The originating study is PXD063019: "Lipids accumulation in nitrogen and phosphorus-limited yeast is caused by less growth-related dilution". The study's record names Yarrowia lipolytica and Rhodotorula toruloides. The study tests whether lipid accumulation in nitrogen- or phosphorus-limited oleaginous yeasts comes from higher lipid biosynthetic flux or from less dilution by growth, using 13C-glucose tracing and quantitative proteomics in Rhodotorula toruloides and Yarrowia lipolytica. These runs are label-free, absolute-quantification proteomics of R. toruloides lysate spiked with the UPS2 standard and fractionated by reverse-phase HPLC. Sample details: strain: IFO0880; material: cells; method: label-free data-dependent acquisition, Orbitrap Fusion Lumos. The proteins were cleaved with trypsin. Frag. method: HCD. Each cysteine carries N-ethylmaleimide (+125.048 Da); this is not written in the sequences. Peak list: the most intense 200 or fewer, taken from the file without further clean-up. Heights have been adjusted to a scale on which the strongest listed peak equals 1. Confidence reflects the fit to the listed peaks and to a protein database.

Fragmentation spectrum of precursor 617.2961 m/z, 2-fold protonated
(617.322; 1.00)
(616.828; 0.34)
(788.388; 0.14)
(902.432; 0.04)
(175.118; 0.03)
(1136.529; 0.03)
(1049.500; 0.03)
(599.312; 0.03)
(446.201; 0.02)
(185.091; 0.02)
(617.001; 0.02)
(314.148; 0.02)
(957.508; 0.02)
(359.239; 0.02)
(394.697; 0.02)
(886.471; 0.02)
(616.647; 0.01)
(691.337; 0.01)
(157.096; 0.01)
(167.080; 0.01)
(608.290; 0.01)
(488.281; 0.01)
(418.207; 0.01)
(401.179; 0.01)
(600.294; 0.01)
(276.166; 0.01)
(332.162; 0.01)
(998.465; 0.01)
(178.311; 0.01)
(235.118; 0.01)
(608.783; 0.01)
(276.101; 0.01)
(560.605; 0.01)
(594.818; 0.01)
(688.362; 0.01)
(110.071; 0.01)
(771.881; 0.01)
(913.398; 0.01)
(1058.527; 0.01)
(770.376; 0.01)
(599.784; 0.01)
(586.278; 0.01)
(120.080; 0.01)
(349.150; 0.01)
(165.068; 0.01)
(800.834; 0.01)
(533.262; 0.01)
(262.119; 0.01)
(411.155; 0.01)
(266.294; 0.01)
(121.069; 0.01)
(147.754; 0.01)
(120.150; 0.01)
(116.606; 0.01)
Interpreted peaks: y1 +R at 175.118 | y2 +T at 276.166 | y4 +QE at 533.262 | y6 +GT at 691.337 | y7 +P at 788.388 | y7^2+ at 394.697 | y8 +N at 902.432 | y9 +F at 1049.500 | y10 +S at 1136.529 | b2 +PS at 185.091 | b3 +F at 332.162 | b4 +N at 446.201 | y7-H2O at 770.376 | b2-H2O at 167.080 | b3-H2O at 314.148 | a2 at 157.096 | a4 at 418.207 | parent-H2O^2+ at 608.290 | parent-NH3^2+ at 608.783 | int. FN at 262.119 | int. SFN at 349.150 | immonium F at 120.080
Likeliest peptide: PSFNPGTQETR (0.99)
Modified residues: none | Elemental formula: C52H80N16O19 | Calculated monoisotopic mass: 1232.5786 Da | Backbone bonds with an ion: 8 of 10 | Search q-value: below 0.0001